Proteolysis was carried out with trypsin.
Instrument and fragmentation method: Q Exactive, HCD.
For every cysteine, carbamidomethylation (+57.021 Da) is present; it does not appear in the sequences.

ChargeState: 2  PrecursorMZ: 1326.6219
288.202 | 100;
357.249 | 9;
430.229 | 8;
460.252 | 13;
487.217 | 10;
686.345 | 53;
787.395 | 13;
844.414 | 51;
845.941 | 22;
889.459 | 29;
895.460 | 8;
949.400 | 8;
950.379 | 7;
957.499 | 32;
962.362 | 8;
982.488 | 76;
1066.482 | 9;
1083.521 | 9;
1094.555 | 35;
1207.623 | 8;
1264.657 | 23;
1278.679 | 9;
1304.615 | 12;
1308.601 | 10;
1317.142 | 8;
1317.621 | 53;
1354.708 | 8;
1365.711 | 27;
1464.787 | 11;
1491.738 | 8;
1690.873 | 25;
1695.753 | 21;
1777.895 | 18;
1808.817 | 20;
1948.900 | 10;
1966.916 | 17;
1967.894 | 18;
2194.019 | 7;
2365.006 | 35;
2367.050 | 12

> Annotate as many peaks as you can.
288.202 (y2), 982.488 (y19(2+)), 1317.621 (precursor-H2O(2+)), 686.345 (y6), 844.414 (y8), 2365.006 (b23), 1094.555 (y10), 957.499 (y9), 889.459 (y17(2+)), 1365.711 (y13), 1690.873 (y16), 1264.657 (y12), 845.941 (y16(2+)), 1695.753 (b16), 1808.817 (b17), 1777.895 (y17), 1966.916 (b19), 460.252 (y4), 787.395 (y7), 1464.787 (y14), 487.217 (b4), 1948.900 (b19-H2O), 1083.521 (y21(2+)), 962.362 (b9), 1207.623 (y11)

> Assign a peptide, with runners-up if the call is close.
[Gln->pyro-Glu]-QVEFSDGESPEVTGLHLGTPEGDIR, 0.99

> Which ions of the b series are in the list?
b4, b9, b16, b17, b19 and b23.

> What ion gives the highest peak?
For m/z 288.202, the assignment is y2: the last 2 residues (IR), charge 1+.

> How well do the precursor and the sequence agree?
A theoretical m/z of 1326.6248 puts the error at -2.2 ppm.

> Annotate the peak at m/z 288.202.
m/z: 288.202 | Ion: y2 | Description: the last 2 residues (IR), charge 1+